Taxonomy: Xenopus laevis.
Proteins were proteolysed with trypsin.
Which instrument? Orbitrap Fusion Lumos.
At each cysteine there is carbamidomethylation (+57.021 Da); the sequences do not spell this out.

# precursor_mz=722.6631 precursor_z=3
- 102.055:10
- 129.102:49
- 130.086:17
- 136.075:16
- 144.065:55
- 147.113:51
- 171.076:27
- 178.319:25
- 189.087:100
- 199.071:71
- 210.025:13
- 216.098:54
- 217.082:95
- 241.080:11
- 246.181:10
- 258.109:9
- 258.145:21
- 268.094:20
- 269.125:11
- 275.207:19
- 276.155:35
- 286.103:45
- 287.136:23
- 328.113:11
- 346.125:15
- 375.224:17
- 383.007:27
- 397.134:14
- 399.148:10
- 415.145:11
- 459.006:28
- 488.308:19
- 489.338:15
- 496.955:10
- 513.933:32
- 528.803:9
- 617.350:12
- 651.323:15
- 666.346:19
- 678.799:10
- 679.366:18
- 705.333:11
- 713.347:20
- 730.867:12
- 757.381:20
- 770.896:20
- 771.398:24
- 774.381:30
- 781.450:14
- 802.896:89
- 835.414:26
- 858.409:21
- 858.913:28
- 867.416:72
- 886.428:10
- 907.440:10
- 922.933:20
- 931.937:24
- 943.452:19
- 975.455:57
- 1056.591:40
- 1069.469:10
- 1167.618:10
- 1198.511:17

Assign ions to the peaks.
102.055 is E immonium, 129.102 is y1-H2O+, 130.086 is y1-NH3+, 147.113 is y1+, 189.087 is a2+, 199.071 is b2-H2O+, 217.082 is b2+, 258.145 is y2-H2O+, 276.155 is y2+, 286.103 is b3-H2O+, 328.113 is int(SEE-H2O), 346.125 is int(SEE), 375.224 is y3+, 415.145 is b4-H2O+, 488.308 is y4+, 528.803 is y9++, 617.350 is y5+, 666.346 is y11++, 730.867 is y12++, 770.896 is y14-CH4SO++, 771.398 is y14-CH4SO++ iso1, 774.381 is y13++, 802.896 is y14++, 835.414 is y15-CH4SO++, 858.409 is y15-H2O++, 858.913 is y15-H2O++ iso1, 867.416 is y15++, 922.933 is y16-H2O++, 931.937 is y16++, 943.452 is y17-CH4SO++, 975.455 is y17++, 1056.591 is y9+, 1167.618 is y10-NH3+

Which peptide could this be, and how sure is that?
DTSEEGSEM[+15.9949]QPDKVELVEK
How sure: confident, 99%